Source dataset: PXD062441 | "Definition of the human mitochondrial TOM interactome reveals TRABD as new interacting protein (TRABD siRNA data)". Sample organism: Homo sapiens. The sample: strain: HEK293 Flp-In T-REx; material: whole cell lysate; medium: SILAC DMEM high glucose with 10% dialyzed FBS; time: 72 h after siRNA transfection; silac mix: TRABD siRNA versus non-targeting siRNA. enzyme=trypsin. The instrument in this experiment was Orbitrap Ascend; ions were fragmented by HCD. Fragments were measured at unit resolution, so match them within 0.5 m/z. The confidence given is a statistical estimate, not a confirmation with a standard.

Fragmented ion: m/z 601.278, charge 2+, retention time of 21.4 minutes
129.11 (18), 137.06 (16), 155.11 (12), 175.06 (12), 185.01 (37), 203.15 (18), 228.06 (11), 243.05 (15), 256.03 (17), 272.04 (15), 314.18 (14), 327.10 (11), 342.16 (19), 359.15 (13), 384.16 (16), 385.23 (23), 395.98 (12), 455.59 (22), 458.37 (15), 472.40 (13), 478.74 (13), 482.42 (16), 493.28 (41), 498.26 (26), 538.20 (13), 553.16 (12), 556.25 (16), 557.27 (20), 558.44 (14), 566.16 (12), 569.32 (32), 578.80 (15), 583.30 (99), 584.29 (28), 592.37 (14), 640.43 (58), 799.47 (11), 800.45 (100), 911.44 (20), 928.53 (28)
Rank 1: DSAQC[+57.0215]AAIAER[+10.0083]
Probability correct: 99%
Modified residues: carbamidomethylation on C5 and a heavy SILAC label on R11
Chemical formula: C40[13C]6H78N12[15N]4O19S
Calculated monoisotopic mass: 1200.5433 Da
Intensity explained: 47%
Backbone bonds with an ion: 8 of 10
Taxon: Homo sapiens
Neutral mass: 1200.541 Da
Stretches of unproven order: D1-S2, E10-R11
Ion assignments:
129.11 (18) unassigned, 137.06 (16) unassigned, 155.11 (12) unassigned, 175.06 (12) a2, 185.01 (37) b2-H2O or y1, 203.15 (18) b2, 228.06 (11) unassigned, 243.05 (15) unassigned, 256.03 (17) b3-H2O, 272.04 (15) unassigned, 314.18 (14) y2, 327.10 (11) unassigned, 342.16 (19) unassigned, 359.15 (13) unassigned, 384.16 (16) b4-H2O, 385.23 (23) y3, 395.98 (12) unassigned, 455.59 (22) unassigned, 458.37 (15) unassigned, 472.40 (13) unassigned, 478.74 (13) unassigned, 482.42 (16) unassigned, 493.28 (41) unassigned, 498.26 (26) y4, 538.20 (13) unassigned, 553.16 (12) unassigned, 556.25 (16) unassigned, 557.27 (20) unassigned, 558.44 (14) unassigned, 566.16 (12) unassigned, 569.32 (32) y5, 578.80 (15) unassigned, 583.30 (99) unassigned, 584.29 (28) unassigned, 592.37 (14) precursor-H2O^2, 640.43 (58) y6, 799.47 (11) b8-H2O, 800.45 (100) y7, 911.44 (20) y8-NH3, 928.53 (28) y8